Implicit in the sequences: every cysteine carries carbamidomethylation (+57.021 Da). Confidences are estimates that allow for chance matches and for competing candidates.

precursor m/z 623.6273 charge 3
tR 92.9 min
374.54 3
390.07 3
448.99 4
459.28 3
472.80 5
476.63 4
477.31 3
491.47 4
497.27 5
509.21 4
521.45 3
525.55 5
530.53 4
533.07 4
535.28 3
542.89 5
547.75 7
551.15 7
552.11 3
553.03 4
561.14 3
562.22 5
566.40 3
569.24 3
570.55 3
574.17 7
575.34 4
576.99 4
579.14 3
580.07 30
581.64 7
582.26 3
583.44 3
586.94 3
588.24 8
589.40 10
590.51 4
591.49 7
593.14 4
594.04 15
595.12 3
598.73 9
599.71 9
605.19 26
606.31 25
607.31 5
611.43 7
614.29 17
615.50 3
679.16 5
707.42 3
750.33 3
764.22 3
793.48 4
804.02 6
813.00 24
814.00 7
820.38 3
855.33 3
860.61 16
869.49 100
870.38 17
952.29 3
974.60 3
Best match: RESPES[Phospho]EGPIYEGLIL, probability 55%; or RES[Phospho]PESEGPIYEGLIL, probability 45%
The peaks do not settle the modification site.
Source protein: Vacuolar protein sorting-associated protein 35 (Vps35, Q9EQH3)
Location: 781-796
Marked peaks for the first candidate:
y(9)+	974.60
b(8)+	952.29
b(14)++	813.00
b(15)++ +I	869.49
b(11)-H3PO4++	614.29
b(15)-H2O++	860.61

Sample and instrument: The sample was sourced from Mus musculus. Experimental condition: material: hippocampus; time: 9 months of age; extract: TiO2-enriched phosphopeptides. The peptides result from digestion with trypsin. Run on LTQ Orbitrap Elite, fragmented with CID. Fragment m/z values are accurate only to about 0.5.